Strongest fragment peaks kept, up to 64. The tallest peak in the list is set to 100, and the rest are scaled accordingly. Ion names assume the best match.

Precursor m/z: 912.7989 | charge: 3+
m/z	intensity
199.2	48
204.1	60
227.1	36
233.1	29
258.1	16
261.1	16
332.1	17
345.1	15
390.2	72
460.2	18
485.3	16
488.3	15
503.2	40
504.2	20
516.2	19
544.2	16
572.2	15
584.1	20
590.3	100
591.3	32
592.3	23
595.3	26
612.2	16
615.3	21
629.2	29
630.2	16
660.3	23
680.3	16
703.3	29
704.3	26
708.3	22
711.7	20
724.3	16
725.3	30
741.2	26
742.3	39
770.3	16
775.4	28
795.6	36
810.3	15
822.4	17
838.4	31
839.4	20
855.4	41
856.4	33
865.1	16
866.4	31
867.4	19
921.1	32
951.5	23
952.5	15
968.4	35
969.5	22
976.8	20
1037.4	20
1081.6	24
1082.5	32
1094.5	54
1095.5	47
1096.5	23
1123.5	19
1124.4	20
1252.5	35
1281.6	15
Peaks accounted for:
  199.2 a2
  204.1 y2
  227.1 b2
  390.2 y4
  485.3 y5-H2O
  503.2 y5
  572.2 y6-H2O
  590.3 y6
  591.3 y6 isotope
  703.3 y7
  822.4 b16++
  838.4 b8-NH3
  839.4 b8-NH3 isotope
  855.4 b8
  866.4 y8
  867.4 y8 isotope
  951.5 b9-NH3
  952.5 b9-NH3 isotope
  968.4 b9
  969.5 b9 isotope
  1037.4 y10
  1081.6 b10
  1094.5 y11
  1095.5 y11 isotope
  1281.6 b12-H2O
Putative peptide: IILGNDNDIIFAGTGQGGNYISLGEGK
Confidence: firm
Modifications: none | Calculated mass: 2735.3766 Da | Explained intensity: 50% | Measured neutral mass: 2735.375 Da

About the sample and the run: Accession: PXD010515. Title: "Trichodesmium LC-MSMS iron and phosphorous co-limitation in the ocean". The sample derives from Trichodesmium erythraeum IMS101. Experimental condition: strain: IMS101. Peptides were generated by digestion with trypsin. Note that the instrument was Orbitrap Fusion. Fragments were measured at unit resolution, so match them within 0.5 m/z.